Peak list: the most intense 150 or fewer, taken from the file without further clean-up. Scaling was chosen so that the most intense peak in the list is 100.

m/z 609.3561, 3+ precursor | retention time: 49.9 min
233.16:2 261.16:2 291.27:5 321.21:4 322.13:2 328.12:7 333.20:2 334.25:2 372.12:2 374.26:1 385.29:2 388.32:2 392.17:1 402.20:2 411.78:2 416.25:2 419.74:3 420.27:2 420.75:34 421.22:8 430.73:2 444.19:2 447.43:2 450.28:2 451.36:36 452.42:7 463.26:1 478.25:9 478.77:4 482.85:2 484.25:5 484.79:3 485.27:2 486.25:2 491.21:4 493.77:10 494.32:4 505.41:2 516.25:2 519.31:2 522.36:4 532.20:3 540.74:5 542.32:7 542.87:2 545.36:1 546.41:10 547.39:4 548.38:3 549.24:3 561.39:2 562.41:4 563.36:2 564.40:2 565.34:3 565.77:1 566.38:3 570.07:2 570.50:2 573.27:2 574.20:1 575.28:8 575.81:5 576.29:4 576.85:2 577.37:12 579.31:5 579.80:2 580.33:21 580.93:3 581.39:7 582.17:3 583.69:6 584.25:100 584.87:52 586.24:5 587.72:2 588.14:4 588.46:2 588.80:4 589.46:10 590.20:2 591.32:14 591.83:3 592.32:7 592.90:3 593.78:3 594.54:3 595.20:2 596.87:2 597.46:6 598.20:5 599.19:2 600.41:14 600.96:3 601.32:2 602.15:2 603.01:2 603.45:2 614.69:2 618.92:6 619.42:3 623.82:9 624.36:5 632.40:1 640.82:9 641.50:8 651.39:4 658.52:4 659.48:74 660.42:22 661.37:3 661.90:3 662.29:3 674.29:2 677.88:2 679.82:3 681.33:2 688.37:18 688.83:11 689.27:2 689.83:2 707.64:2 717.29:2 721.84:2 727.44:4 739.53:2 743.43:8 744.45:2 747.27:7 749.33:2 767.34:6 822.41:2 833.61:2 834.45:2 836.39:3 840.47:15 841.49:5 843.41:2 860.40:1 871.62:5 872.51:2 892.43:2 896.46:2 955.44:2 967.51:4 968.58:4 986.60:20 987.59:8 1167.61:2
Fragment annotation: {"451.36": "y1 +K(tmtpro)", "580.33": "y2 +E", "743.43": "y3 +Y", "840.47": "y4 +P", "420.75": "y4²⁺", "478.25": "y5²⁺ +D", "1167.61": "y7 +PD", "584.25": "y7²⁺", "640.82": "y8²⁺ +L", "546.41": "b2 +K(tmtpro)L", "659.48": "b3 +L", "871.62": "b5 +PD", "986.60": "b6 +D", "493.77": "b6²⁺", "623.82": "b8²⁺ +PY", "575.28": "y7-H2O²⁺", "641.50": "b3-H2O", "688.37": "b9²⁺ or y9-H2O²⁺", "452.42": "y1 M+1", "547.39": "b2 M+1", "660.42": "b3 M+1", "744.45": "y3 M+1", "841.49": "y4 M+1", "872.51": "b5 M+1", "987.59": "b6 M+1"}
Sequence: K(tmtpro)LLPDDPYEK(tmtpro)
Match probability: 95%
Runners-up: nothing close
Share of listed intensity explained: 49%; Cleavages seen: 7 of 9; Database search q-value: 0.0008; Source protein: Glutathione S-transferase omega-1 (GSTO1, P78417); Observed mass: 1825.046 Da; Order not fixed by the main ion series: K1-L2, P4-D5

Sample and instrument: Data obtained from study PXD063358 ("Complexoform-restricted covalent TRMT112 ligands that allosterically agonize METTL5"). The sample comes from Homo sapiens. Proteolytic enzyme: trypsin. Fragmented using CID. The fragment scans are low resolution (about ±0.5 m/z).